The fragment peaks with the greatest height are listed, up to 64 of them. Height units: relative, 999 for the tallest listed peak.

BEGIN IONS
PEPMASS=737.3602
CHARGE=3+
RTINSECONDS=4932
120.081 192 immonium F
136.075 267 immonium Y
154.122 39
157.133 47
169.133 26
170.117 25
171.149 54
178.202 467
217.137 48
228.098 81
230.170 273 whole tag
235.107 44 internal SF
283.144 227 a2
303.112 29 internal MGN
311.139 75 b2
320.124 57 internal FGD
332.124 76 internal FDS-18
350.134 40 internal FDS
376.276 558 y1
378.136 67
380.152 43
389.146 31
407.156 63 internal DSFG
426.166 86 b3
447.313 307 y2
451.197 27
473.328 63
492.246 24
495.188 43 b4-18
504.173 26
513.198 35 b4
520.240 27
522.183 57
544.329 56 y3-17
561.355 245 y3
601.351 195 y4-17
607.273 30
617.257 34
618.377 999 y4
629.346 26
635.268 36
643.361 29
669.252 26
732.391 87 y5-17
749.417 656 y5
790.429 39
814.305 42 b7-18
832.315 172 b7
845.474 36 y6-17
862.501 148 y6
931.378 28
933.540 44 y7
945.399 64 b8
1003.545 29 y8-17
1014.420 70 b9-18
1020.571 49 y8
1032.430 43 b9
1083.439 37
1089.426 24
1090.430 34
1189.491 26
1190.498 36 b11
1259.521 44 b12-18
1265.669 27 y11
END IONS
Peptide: YFDSFGDLSSASAIMGNAK(+229.16)
Conf.: very high, 99%
Chemical formula: C95[13C]4H149N22[15N]O32S | Precursor error: +1.1 ppm | Cleavages seen: 14 of 18 | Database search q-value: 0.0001 | Observed mass: 2209.059 Da | Residues the ladder does not order: Y1-F2, F5-D7, S10-A11

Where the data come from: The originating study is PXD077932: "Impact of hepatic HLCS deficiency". The sample was taken from Mus musculus. Recorded for this sample: run type: fraction series; material: liver; genotype: Hlcs floxed; time: 24 h fasted; tmt mix: eGFP-injected control and iCre-injected Hlcs liver knockout; fraction: 5. Digestion: trypsin. Instrument = Orbitrap Fusion Lumos; fragmentation = HCD.